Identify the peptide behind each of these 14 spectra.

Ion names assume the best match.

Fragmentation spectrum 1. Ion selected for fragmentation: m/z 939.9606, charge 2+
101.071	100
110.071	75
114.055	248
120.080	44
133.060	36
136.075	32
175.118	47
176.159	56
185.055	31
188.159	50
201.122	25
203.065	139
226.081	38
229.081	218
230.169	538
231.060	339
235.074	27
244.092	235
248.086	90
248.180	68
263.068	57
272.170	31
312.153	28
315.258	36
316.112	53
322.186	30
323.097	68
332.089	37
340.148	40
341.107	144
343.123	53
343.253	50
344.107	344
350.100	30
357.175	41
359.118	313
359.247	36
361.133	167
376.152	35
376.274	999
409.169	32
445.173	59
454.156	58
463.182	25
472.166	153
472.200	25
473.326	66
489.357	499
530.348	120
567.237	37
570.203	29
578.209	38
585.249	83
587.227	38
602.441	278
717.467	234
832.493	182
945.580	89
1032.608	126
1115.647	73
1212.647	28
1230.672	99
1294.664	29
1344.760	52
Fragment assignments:
mz,ion
101.071,Imm-Q
114.055,b1
201.122,internal SL
203.065,internal DD-CO
229.081,b2
230.169,cleaved tag
231.060,internal DD
235.074,internal M[+15.9949]S
244.092,internal DQ
263.068,internal DM[+15.9949]
316.112,a3
332.089,internal DM[+15.9949]S-H2O
344.107,b3
350.100,internal DM[+15.9949]S
357.175,internal DQL
359.118,internal DDQ
359.247,y1-NH3
376.152,internal LDM[+15.9949]
376.274,y1
454.156,b4-H2O
463.182,internal LDM[+15.9949]S
472.166,b4
472.200,internal DDQL
489.357,y2
567.237,b5-H2O
585.249,b5
602.441,y3
717.467,y4
832.493,y5
945.580,y6
1032.608,y7
1115.647,y8-CH4SO
1230.672,y9-CH4SO
1294.664,y9
Sequence: [+42.0106]-ADDQLDM[+15.9949]SLDDIIK[+229.1629] (0.99)
Modified residues: acetylation on the N-terminus, oxidation on M7 and a TMT 6/10/11-plex tag on K14; Calculated monoisotopic mass: 1877.9131 Da; Share of listed intensity explained: 78%; Protein: RRM domain-containing protein (NEMVEDRAFT_v1g126384, A7SPU8); Species: Nematostella vectensis; Residues whose order the peaks leave open: D6-M7

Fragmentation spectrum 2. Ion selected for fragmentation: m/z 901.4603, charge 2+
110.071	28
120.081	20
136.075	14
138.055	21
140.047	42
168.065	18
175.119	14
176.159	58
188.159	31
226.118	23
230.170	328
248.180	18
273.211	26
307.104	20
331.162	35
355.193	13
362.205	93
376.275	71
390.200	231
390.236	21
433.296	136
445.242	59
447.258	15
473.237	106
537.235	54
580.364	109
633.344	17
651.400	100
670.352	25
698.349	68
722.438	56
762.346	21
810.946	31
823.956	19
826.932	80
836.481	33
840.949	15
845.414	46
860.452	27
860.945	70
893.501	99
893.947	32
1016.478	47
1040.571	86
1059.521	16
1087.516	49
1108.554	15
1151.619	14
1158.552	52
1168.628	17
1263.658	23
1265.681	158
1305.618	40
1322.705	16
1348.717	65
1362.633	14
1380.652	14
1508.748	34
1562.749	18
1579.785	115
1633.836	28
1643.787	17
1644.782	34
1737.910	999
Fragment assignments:
mz,ion
120.081,Imm-F
230.170,cleaved tag
362.205,a1
376.275,y1
390.200,b1
433.296,y2
447.258,y7++
473.237,b2-CH4SO
537.235,b2
580.364,y3
633.344,y10++
651.400,y4
698.349,y11-NH3++
722.438,y5
762.346,b4
836.481,y6
845.414,b5-CH4SO
893.501,y7
1016.478,b7-CH4SO
1040.571,y8
1087.516,b8-CH4SO
1158.552,b9-CH4SO
1168.628,y9
1265.681,y10
1305.618,b10-CH4SO
1348.717,y11-CH4SO
Sequence: [+229.1629]-C[+57.0215]M[+15.9949]PQFGNAAFGK[+229.1629] (0.99)
Modified residues: a TMT 6/10/11-plex tag on the N-terminus, carbamidomethylation on C1, oxidation on M2 and a TMT 6/10/11-plex tag on K12; Calculated monoisotopic mass: 1800.9057 Da; Share of listed intensity explained: 50%; Protein: Laminin subunit gamma-1 (NEMVEDRAFT_v1g119462, A7SIF3); Species: Nematostella vectensis; Residues whose order the peaks leave open: none

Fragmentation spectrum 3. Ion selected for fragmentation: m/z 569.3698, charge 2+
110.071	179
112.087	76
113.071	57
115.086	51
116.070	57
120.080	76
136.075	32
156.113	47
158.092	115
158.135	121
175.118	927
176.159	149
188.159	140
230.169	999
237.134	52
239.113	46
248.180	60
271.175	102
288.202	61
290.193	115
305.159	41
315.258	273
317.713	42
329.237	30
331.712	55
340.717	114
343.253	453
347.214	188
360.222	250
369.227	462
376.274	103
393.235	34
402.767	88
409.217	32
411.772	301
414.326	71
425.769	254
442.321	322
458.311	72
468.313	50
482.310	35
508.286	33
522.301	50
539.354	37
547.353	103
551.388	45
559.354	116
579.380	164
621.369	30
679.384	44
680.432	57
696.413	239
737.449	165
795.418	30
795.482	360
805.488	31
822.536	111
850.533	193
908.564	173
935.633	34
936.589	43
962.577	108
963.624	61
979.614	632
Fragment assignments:
mz,ion
110.071,Imm-H
112.087,Imm-R-NH3
158.092,y1-NH3
175.118,y1
230.169,cleaved tag
237.134,internal VH
239.113,internal HT
271.175,y2-NH3
288.202,y2
315.258,a1
331.712,b4-H2O++
340.717,b4++
343.253,b1
360.222,b5-H2O++
369.227,b5++
409.217,internal HTGL
414.326,a2
425.769,b6++
442.321,b2
458.311,y4
482.310,b7++
551.388,a3
559.354,y5
579.380,b3
679.384,y6-NH3
680.432,b4
696.413,y6
737.449,b5
795.482,y7
822.536,a6
850.533,b6
963.624,b7
Sequence: [+229.1629]-LVHTGLIR (0.99)
Modified residues: a TMT 6/10/11-plex tag on the N-terminus; Calculated monoisotopic mass: 1136.7233 Da; Share of listed intensity explained: 68%; Protein: Uncharacterized protein (NEMVEDRAFT_v1g207973, A7S7G4); Species: Nematostella vectensis; Residues whose order the peaks leave open: none

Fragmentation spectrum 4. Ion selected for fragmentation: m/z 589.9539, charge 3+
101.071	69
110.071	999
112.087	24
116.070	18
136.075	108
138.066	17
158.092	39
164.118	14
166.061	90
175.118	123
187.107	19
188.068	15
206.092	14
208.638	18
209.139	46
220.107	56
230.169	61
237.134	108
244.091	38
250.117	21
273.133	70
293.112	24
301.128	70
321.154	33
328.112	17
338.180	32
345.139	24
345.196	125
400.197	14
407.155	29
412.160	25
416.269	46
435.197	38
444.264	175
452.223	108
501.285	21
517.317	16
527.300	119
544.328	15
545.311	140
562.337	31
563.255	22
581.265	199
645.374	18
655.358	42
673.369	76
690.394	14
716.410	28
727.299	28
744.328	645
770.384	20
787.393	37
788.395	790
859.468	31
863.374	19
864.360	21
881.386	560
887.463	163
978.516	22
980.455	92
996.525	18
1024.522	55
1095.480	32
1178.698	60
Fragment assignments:
mz,ion
101.071,Imm-Q
110.071,Imm-H
112.087,Imm-R-NH3
136.075,Imm-Y
158.092,y1-NH3
175.118,y1
209.139,internal VH-CO
230.169,cleaved tag
237.134,internal VH
244.091,internal QD
273.133,internal HY-CO
293.112,internal YE
301.128,internal HY
321.154,y2-NH3
338.180,y2
345.139,internal TQD
345.196,b1
400.197,internal VHY
407.155,internal YEN
416.269,a2
435.197,y3-NH3
444.264,b2
452.223,y3
517.317,a3
527.300,b3-H2O
545.311,b3
563.255,y4-H2O
581.265,y4
645.374,a4
655.358,b4-H2O
673.369,b4
727.299,y5-NH3
744.328,y5
770.384,b5-H2O
788.395,b5
859.468,a6
863.374,y6-H2O
864.360,y6-NH3
881.386,y6
887.463,b6
980.455,y7
996.525,a7
1024.522,b7
1095.480,y8
Sequence: [+229.1629]-DVTQDVHYENYR (0.99)
Modified residues: a TMT 6/10/11-plex tag on the N-terminus; Calculated monoisotopic mass: 1766.8427 Da; Share of listed intensity explained: 91%; Protein: Septin (NEMVEDRAFT_v1g239234, A7RLX3); Species: Nematostella vectensis; Residues whose order the peaks leave open: none

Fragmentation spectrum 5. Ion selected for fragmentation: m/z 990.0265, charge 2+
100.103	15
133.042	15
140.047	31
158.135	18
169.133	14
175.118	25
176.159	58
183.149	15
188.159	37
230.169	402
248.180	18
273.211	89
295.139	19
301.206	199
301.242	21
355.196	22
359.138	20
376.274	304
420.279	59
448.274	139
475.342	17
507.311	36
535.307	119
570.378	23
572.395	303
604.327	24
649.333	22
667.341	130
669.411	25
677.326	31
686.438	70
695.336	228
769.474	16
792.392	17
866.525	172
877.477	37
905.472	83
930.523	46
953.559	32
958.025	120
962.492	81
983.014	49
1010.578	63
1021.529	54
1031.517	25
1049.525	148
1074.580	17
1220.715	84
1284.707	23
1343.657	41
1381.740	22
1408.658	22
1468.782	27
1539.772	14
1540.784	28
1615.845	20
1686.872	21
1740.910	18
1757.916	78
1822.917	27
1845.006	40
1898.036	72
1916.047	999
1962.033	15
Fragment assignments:
mz,ion
133.042,Imm-C(cam)
230.169,cleaved tag
273.211,a1
301.206,b1
355.196,internal PLGS
359.138,internal PM[+15.9949]N
376.274,y1
420.279,a2
448.274,b2
475.342,y2
507.311,a3
535.307,b3
572.395,y3
667.341,a4
669.411,y4-NH3
677.326,b4-H2O
686.438,y4
695.336,b4
769.474,y5-CH4SO
792.392,b5
866.525,y6-CH4SO
877.477,a6
905.472,b6
930.523,y6
953.559,y7-CH4SO
958.025,prec-CH4SO++
962.492,b7
1010.578,y8-CH4SO
1021.529,a8
1031.517,b8-H2O
1049.525,b8
1074.580,y8
1220.715,y10-CH4SO
1284.707,y10
1343.657,b11-CH4SO
1539.772,b13-CH4SO
Sequence: [+229.1629]-AFSC[+57.0215]PLGSPM[+15.9949]NPVK[+229.1629] (0.99)
Modified residues: a TMT 6/10/11-plex tag on the N-terminus, carbamidomethylation on C4, oxidation on M10 and a TMT 6/10/11-plex tag on K14; Calculated monoisotopic mass: 1978.0422 Da; Share of listed intensity explained: 65%; Protein: Peptidase M13 C-terminal domain-containing protein (NEMVEDRAFT_v1g105869, A7S623); Species: Nematostella vectensis; Residues whose order the peaks leave open: P9-M10

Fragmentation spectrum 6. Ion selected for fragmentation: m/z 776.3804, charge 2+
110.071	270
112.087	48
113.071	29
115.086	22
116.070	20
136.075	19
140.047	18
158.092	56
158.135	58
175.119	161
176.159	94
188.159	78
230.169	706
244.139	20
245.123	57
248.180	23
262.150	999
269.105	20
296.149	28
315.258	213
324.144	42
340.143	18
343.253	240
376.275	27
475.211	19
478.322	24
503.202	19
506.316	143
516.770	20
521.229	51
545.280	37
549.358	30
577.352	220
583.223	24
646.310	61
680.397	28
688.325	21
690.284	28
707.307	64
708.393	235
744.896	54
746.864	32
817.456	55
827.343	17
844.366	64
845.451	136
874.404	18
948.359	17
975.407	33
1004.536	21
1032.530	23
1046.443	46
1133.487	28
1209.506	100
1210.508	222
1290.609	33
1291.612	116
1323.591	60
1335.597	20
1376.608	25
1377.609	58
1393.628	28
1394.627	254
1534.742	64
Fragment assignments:
mz,ion
110.071,Imm-H
112.087,Imm-R-NH3
136.075,Imm-Y
158.092,y1-NH3
175.119,y1
230.169,cleaved tag
244.139,y2-H2O
245.123,y2-NH3
262.150,y2
269.105,internal MH
296.149,internal HW-CO
315.258,a1
324.144,internal HW
340.143,internal AMH
343.253,b1
478.322,a2
503.202,internal YAMH
506.316,b2
521.229,y5
549.358,a3
577.352,b3
680.397,a4
690.284,y6-NH3
707.307,y6
708.393,b4
817.456,a5
827.343,y7-NH3
844.366,y7
845.451,b5
975.407,y8
1046.443,y9
1209.506,y10
1290.609,b9
Sequence: [+229.1629]-IYAMHWGSDSR (0.99)
Modified residues: a TMT 6/10/11-plex tag on the N-terminus; Calculated monoisotopic mass: 1550.7503 Da; Share of listed intensity explained: 73%; Protein: Uncharacterized protein (NEMVEDRAFT_v1g105798, A7S5Z1); Species: Nematostella vectensis; Residues whose order the peaks leave open: G7-D9

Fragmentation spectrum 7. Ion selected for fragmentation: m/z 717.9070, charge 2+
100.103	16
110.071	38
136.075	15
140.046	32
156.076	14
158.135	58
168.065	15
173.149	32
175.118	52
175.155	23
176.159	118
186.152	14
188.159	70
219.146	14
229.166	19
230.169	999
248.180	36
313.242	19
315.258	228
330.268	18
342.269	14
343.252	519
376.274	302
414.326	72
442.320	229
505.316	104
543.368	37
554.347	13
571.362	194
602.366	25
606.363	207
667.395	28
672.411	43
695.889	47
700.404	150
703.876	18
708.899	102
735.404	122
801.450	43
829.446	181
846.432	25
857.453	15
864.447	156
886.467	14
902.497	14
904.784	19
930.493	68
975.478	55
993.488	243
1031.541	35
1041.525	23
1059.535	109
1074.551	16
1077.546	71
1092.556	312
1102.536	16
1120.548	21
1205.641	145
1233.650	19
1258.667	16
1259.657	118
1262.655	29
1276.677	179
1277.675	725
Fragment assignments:
mz,ion
230.169,cleaved tag
315.258,a1
343.252,b1
376.274,y1
414.326,a2
442.320,b2
505.316,y2
543.368,a3
571.362,b3
606.363,y3
672.411,a4
700.404,b4
708.899,prec-H2O++
735.404,y4
801.450,a5
829.446,b5
846.432,y5-H2O
864.447,y5
902.497,a6
930.493,b6
975.478,y6-H2O
993.488,y6
1031.541,a7
1041.525,b7-H2O
1059.535,b7
1074.551,y7-H2O
1092.556,y7
Sequence: [+229.1629]-LVEEETEK[+229.1629] (0.99)
Modified residues: a TMT 6/10/11-plex tag on the N-terminus and a TMT 6/10/11-plex tag on K8; Calculated monoisotopic mass: 1433.8019 Da; Share of listed intensity explained: 68%; Protein: RRM domain-containing protein (NEMVEDRAFT_v1g210983, A7SEF0); Species: Nematostella vectensis; Residues whose order the peaks leave open: none

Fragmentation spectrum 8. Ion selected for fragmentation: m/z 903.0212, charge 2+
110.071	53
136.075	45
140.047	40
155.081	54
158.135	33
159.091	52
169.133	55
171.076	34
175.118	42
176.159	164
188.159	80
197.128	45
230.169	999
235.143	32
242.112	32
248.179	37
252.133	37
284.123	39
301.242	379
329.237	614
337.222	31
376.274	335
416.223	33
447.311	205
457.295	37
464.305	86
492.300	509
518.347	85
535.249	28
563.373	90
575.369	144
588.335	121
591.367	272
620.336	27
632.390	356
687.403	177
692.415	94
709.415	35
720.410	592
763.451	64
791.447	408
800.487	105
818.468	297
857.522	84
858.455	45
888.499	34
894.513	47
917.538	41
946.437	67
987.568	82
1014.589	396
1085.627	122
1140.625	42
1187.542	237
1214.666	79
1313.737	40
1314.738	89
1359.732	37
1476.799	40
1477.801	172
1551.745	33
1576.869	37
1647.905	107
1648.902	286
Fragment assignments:
mz,ion
136.075,Imm-Y
159.091,Imm-W
169.133,internal PV-CO
197.128,internal PV
230.169,cleaved tag
301.242,a1
329.237,b1
376.274,y1
447.311,y2
464.305,a2
492.300,b2
518.347,y3
563.373,a3
575.369,y4
591.367,b3
632.390,y5
692.415,a4
720.410,b4
763.451,a5
791.447,b5
818.468,y6
888.499,b6
917.538,y7
987.568,b7
1014.589,y8
1085.627,y9
1214.666,y10
1313.737,y11
1476.799,y12
Sequence: [+229.1629]-VYVEAPVWGGAAK[+229.1629] (0.99)
Modified residues: a TMT 6/10/11-plex tag on the N-terminus and a TMT 6/10/11-plex tag on K13; Calculated monoisotopic mass: 1804.0289 Da; Share of listed intensity explained: 72%; Protein: Calponin-homology (CH) domain-containing protein (NEMVEDRAFT_v1g239614, A7RNL3); Species: Nematostella vectensis; Residues whose order the peaks leave open: none

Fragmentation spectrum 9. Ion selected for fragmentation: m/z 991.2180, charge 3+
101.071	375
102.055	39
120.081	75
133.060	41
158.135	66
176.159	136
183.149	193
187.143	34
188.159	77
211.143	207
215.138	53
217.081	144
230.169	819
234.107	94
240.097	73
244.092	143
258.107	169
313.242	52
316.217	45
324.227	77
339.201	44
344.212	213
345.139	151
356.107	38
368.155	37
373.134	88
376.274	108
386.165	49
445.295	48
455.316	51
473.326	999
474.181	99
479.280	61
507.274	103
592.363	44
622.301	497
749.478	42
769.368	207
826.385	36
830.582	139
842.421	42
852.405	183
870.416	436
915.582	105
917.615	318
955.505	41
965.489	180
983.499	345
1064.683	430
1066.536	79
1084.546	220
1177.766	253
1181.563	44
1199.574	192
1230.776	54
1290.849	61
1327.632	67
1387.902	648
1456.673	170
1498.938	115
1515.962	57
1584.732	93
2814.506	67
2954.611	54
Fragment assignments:
mz,ion
101.071,Imm-Q
102.055,Imm-E
120.081,Imm-F
183.149,internal PL-CO
187.143,internal TI-CO
211.143,internal PL
215.138,internal TI
217.081,internal TD
230.169,cleaved tag
240.097,internal QE-H2O
244.092,internal DQ
258.107,internal QE
316.217,a1
324.227,internal PLL
339.201,internal QPL
344.212,b1
345.139,internal TDQ
368.155,internal QEQ-H2O
373.134,internal DQE
376.274,y1
386.165,internal QEQ
445.295,internal SK[+229.1629]
455.316,y2-H2O
473.326,y2
474.181,internal TDQE
479.280,a2
507.274,b2
592.363,internal FSK[+229.1629]
622.301,b3
749.478,y9-H2O++
769.368,b4
830.582,y3
842.421,a5
852.405,b5-H2O
870.416,b5
915.582,internal PLLFSK[+229.1629]
917.615,y4
955.505,a6
965.489,b6-H2O
983.499,b6
1064.683,y5
1066.536,b7-H2O
1084.546,b7
1177.766,y6
1181.563,b8-H2O
1199.574,b8
1290.849,y7
1327.632,b9
1387.902,y8
1456.673,b10
1498.938,y9-NH3
1515.962,y9
1584.732,b11
Sequence: [+229.1629]-NYDFTITDQEQPLLFSK[+229.1629]PK[+229.1629] (0.99)
Modified residues: a TMT 6/10/11-plex tag on the N-terminus, a TMT 6/10/11-plex tag on K17 and a TMT 6/10/11-plex tag on K19; Calculated monoisotopic mass: 2970.6311 Da; Share of listed intensity explained: 93%; Residues whose order the peaks leave open: none

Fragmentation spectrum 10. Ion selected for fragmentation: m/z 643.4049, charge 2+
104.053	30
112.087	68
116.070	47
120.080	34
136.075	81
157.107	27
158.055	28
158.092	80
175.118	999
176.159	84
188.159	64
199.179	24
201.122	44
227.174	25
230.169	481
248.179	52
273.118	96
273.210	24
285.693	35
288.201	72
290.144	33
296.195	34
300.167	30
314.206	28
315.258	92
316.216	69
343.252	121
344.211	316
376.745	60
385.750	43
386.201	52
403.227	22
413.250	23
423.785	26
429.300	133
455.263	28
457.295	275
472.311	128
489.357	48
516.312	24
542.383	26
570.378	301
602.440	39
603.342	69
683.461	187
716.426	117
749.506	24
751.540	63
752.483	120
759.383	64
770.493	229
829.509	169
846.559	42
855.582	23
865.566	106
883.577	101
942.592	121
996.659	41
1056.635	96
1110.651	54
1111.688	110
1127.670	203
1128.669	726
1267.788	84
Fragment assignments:
mz,ion
112.087,Imm-R-NH3
157.107,y1-H2O
158.092,y1-NH3
175.118,y1
199.179,internal II-CO
201.122,internal IS
227.174,internal II
230.169,cleaved tag
273.118,y2-NH3
290.144,y2
296.195,internal IIS-H2O
314.206,internal IIS
316.216,a1
344.211,b1
386.201,y3-NH3
403.227,y3
429.300,a2
457.295,b2
516.312,y4
542.383,a3
570.378,b3
603.342,y5
683.461,b4
716.426,y6
752.483,b5-H2O
770.493,b5
829.509,y7
855.582,a6
865.566,b6-H2O
883.577,b6
942.592,y8
996.659,b7
1111.688,b8
Sequence: [+229.1629]-NIIISLIDR (0.99)
Modified residues: a TMT 6/10/11-plex tag on the N-terminus; Calculated monoisotopic mass: 1284.7968 Da; Share of listed intensity explained: 64%; Protein: Vacuolar protein sorting-associated protein 35 (NEMVEDRAFT_v1g161846, A7RRD4); Species: Nematostella vectensis; Residues whose order the peaks leave open: none

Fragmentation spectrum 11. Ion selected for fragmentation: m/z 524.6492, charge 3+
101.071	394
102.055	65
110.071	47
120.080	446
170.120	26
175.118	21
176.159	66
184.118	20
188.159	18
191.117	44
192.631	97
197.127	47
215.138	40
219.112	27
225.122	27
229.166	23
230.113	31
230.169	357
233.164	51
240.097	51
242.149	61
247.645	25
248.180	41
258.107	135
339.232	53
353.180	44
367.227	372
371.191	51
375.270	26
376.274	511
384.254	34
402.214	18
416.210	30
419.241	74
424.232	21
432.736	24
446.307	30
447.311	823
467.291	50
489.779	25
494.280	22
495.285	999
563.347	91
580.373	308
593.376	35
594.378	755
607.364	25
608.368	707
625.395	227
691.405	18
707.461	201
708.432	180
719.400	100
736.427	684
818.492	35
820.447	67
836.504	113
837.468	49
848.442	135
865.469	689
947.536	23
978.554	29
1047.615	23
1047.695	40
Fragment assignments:
mz,ion
101.071,Imm-Q
102.055,Imm-E
110.071,Imm-H
120.080,Imm-F
184.118,b1++
191.117,internal FA-CO
219.112,internal FA
230.113,internal QE-CO
230.169,cleaved tag
240.097,internal QE-H2O
242.149,internal QL
258.107,internal QE
339.232,a1
353.180,internal LQE-H2O
367.227,b1
371.191,internal LQE
376.274,y1
424.232,b5-H2O++
447.311,y2
467.291,a2
489.779,b6++
495.285,b2
580.373,a3
594.378,y3
608.368,b3
707.461,y4
708.432,a4
719.400,b4-NH3
736.427,b4
818.492,y5-H2O
836.504,y5
837.468,a5
848.442,b5-NH3
865.469,b5
947.536,y6-NH3
978.554,b6
Sequence: [+229.1629]-HQLQELFAK[+229.1629] (0.99)
Modified residues: a TMT 6/10/11-plex tag on the N-terminus and a TMT 6/10/11-plex tag on K9; Calculated monoisotopic mass: 1570.9237 Da; Share of listed intensity explained: 87%; Protein: RNA-binding protein 4.1-like (NEMVEDRAFT_v1g248588, A7T285); Species: Nematostella vectensis; Residues whose order the peaks leave open: none

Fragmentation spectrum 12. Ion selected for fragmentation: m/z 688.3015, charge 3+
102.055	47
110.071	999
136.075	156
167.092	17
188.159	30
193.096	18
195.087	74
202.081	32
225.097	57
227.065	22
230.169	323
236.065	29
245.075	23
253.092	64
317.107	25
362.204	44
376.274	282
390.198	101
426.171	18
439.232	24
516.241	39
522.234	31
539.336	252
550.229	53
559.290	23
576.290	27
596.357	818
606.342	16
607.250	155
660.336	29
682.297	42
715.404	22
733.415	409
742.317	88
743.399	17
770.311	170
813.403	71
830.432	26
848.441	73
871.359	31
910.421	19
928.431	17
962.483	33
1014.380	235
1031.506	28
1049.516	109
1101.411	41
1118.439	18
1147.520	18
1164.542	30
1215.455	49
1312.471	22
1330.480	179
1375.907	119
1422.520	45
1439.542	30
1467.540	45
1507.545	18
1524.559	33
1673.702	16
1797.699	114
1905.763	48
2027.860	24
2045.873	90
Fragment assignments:
mz,ion
102.055,Imm-E
110.071,Imm-H
136.075,Imm-Y
167.092,internal HG-CO
195.087,internal HG
202.081,internal SN
225.097,internal DH-CO
227.065,internal ED-H2O
230.169,cleaved tag
245.075,internal ED
253.092,internal DH
317.107,internal DSN
362.204,a1
376.274,y1
390.198,b1
522.234,a2
539.336,y2
550.229,b2
596.357,y3
607.250,b3
682.297,prec-H2O+++
715.404,y4-H2O
733.415,y4
742.317,a4
770.311,b4
830.432,y5-H2O
848.441,y5
962.483,y6
1014.380,b6
1031.506,y7-H2O
1049.516,y7
1101.411,b7
1147.520,y8-NH3
1164.542,y8
1215.455,b8
1312.471,b9-H2O
1330.480,b9
1439.542,a10
1467.540,b10
1507.545,b11-NH3
1524.559,b11
1673.702,y12
Sequence: [+229.1629]-C[+57.0215]C[+57.0215]GYEDSNDHGYK[+229.1629] (0.99)
Modified residues: a TMT 6/10/11-plex tag on the N-terminus, carbamidomethylation on C1, carbamidomethylation on C2 and a TMT 6/10/11-plex tag on K13; Calculated monoisotopic mass: 2061.8926 Da; Share of listed intensity explained: 86%; Protein: Tetraspanin (NEMVEDRAFT_v1g241341, A7RXD6); Species: Nematostella vectensis; Residues whose order the peaks leave open: none

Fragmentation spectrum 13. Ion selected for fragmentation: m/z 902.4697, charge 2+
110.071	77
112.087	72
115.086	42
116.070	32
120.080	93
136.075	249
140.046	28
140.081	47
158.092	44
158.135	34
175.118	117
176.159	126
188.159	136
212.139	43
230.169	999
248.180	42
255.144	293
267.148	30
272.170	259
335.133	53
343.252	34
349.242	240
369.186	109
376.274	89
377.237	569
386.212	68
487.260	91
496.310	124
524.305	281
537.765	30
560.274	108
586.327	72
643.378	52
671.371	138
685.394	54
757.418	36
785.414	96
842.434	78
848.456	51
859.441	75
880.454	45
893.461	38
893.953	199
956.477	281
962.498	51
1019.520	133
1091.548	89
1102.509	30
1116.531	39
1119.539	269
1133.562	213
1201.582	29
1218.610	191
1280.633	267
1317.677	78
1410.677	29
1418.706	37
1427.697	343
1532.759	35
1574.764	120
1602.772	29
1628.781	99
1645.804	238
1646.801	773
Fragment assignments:
mz,ion
112.087,Imm-R-NH3
120.080,Imm-F
136.075,Imm-Y
158.092,y1-NH3
175.118,y1
230.169,cleaved tag
255.144,y2-NH3
272.170,y2
335.133,internal GNY
349.242,a1
369.186,y3-NH3
377.237,b1
386.212,y3
487.260,y4
496.310,a2
524.305,b2
586.327,y5
643.378,a3
671.371,b3
685.394,y6
757.418,a4
785.414,b4
842.434,b5
848.456,y7
893.461,prec-H2O++
893.953,prec-NH3++
956.477,b6
962.498,y8
1019.520,y9
1091.548,a7
1102.509,b7-NH3
1116.531,y10-NH3
1119.539,b7
1133.562,y10
1201.582,b8-NH3
1218.610,b8
1280.633,y11
1317.677,b9
1410.677,y12-NH3
1427.697,y12
1532.759,b11
Sequence: [+229.1629]-FFFNGNYVVTNPR (0.99)
Modified residues: a TMT 6/10/11-plex tag on the N-terminus; Calculated monoisotopic mass: 1802.9307 Da; Share of listed intensity explained: 74%; Protein: PLAC domain-containing protein (NEMVEDRAFT_v1g99266, A7RZX8); Species: Nematostella vectensis; Residues whose order the peaks leave open: none

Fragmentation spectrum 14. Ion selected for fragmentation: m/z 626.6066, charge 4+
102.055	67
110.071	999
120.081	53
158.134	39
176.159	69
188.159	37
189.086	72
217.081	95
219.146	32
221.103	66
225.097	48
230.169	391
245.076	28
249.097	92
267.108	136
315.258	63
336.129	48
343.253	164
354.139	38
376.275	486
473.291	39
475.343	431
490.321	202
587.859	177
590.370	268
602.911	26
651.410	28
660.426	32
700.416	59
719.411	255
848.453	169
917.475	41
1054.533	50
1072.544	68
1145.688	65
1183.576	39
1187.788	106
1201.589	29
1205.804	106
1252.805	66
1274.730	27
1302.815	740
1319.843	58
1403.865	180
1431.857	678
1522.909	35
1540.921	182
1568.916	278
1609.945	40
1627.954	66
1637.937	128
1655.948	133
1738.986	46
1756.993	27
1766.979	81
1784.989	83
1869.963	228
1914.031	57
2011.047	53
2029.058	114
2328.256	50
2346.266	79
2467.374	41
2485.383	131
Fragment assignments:
mz,ion
102.055,Imm-E
110.071,Imm-H
120.081,Imm-F
189.086,internal SE-CO
217.081,internal SE
225.097,internal HS
230.169,cleaved tag
245.076,internal DE
249.097,internal EH-H2O
267.108,internal EH
315.258,a1
336.129,internal EHS-H2O
343.253,b1
354.139,internal EHS
376.275,y1
473.291,internal K[+229.1629]D
475.343,y2
490.321,b2
590.370,y3
660.426,b4
719.411,y4
848.453,y5
917.475,y6-H2O
1054.533,y7-H2O
1072.544,y7
1183.576,y8-H2O
1187.788,b7
1201.589,y8
1302.815,b8
1403.865,a9
1431.857,b9
1540.921,a10
1568.916,b10
1627.954,a11
1637.937,b11-H2O
1655.948,b11
1756.993,a12
1766.979,b12-H2O
1784.989,b12
1914.031,b13
2011.047,b14-H2O
2029.058,b14
Sequence: [+229.1629]-LFIGGLK[+229.1629]DEHSEEDVK[+229.1629] (0.99)
Modified residues: a TMT 6/10/11-plex tag on the N-terminus, a TMT 6/10/11-plex tag on K7 and a TMT 6/10/11-plex tag on K16; Calculated monoisotopic mass: 2502.3938 Da; Share of listed intensity explained: 83%; Protein: RRM domain-containing protein (NEMVEDRAFT_v1g54798, A7SIE8); Species: Nematostella vectensis; Residues whose order the peaks leave open: I3-G4, G5-K7

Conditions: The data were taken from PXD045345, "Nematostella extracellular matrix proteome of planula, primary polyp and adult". Sample: Nematostella vectensis. Protein cleavage by trypsin. Data were collected on Q Exactive.